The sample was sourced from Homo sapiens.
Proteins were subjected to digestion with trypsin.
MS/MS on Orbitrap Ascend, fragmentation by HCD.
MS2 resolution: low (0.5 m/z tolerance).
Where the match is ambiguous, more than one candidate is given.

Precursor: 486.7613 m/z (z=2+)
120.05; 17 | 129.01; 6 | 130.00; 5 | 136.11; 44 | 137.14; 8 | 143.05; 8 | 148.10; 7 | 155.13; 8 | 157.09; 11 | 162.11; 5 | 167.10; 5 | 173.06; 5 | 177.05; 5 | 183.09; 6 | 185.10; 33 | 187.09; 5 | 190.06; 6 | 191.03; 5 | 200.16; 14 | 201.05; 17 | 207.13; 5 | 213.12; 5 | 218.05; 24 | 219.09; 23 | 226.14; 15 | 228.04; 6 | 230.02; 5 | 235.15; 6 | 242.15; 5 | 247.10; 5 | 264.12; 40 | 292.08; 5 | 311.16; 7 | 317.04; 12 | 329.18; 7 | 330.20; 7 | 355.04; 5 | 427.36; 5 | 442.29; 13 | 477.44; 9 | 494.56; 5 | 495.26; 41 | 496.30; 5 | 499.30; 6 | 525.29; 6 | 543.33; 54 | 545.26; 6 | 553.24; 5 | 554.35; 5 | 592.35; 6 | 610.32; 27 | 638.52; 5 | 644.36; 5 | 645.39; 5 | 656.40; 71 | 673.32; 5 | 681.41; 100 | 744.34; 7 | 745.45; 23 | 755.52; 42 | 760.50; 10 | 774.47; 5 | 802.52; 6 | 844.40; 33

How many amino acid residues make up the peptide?
The peptide is 9 residues long.

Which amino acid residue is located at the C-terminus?
Arginine, written R.

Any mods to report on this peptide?
Yes. To report: carbamidomethylation on C2 and a heavy SILAC label on R9.

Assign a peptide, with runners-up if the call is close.
GC(+57.02)VITISGR(+10.01) 99%

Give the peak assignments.
y1-H2O = 167.10, y1 = 185.10, a2 = 190.06, b2-H2O = 200.16, b2-NH3 = 201.05, b2 = 218.05, y2 = 242.15, y3-H2O = 311.16, b3 = 317.04, y3 = 329.18, y4 = 442.29, y5-H2O = 525.29, y5 = 543.33, b6 = 644.36, y6 = 656.40, y7 = 755.52

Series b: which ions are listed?
b2, b3 and b6.